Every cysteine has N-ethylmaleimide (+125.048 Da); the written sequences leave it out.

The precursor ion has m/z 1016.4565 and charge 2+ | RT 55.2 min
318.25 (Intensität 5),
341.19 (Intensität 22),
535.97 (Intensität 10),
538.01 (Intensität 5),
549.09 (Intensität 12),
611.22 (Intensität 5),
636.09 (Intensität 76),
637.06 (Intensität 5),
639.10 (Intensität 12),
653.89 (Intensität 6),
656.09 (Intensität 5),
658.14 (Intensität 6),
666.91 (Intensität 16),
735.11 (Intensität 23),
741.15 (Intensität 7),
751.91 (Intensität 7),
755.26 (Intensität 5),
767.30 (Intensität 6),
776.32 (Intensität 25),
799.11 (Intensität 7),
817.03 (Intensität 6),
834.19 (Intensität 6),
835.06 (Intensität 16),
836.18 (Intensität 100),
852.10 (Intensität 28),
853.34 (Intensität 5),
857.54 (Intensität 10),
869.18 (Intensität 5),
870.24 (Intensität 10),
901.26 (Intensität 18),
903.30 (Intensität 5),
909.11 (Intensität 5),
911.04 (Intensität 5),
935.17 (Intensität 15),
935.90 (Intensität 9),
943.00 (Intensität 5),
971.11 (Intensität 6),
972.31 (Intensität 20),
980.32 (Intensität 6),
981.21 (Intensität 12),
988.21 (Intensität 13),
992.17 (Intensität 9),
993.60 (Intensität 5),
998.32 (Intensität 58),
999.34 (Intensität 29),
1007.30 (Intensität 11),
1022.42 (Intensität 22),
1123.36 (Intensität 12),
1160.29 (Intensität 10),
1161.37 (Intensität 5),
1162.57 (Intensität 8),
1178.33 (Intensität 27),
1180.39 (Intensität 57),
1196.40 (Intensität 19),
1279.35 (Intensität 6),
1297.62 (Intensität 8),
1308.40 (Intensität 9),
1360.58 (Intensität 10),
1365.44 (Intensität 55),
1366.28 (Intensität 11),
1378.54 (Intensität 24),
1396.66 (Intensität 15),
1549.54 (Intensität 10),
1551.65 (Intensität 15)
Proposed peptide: AMDYWGQGTSVTVSSESAR
How sure: confident, 99%
Other candidates: none
Modifications: none; Calculated mass: 2030.9004 Da; Explained intensity: 65%; Backbone bonds with an ion: 12 of 18; Neutral mass: 2030.898 Da; Cleavage: one end was not made by the enzyme; Residues the ladder does not order: M2-Y4, S15-R19
Fragment matches: 549.09 = y5, 636.09 = y6, 637.06 = y6 isotope, 639.10 = a5, 666.91 = b5, 735.11 = y7, 767.30 = y15-H2O²⁺, 776.32 = y15²⁺, 834.19 = b7-H2O, 835.06 = b7-NH3, 836.18 = y8, 852.10 = b7, 909.11 = b8, 935.17 = y9, 981.21 = y18²⁺, 992.17 = b9-H2O, 1007.30 = parent-H2O²⁺, 1022.42 = y10, 1123.36 = y11, 1178.33 = b11-H2O, 1180.39 = y12, 1196.40 = b11, 1279.35 = b12-H2O, 1308.40 = y13, 1365.44 = y14, 1366.28 = y14 isotope, 1378.54 = b13-H2O, 1396.66 = b13, 1551.65 = y15

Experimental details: Enzyme: trypsin. Instrument: Orbitrap Fusion Lumos, CID. Low-resolution MS/MS; allow 0.5 m/z on fragment masses.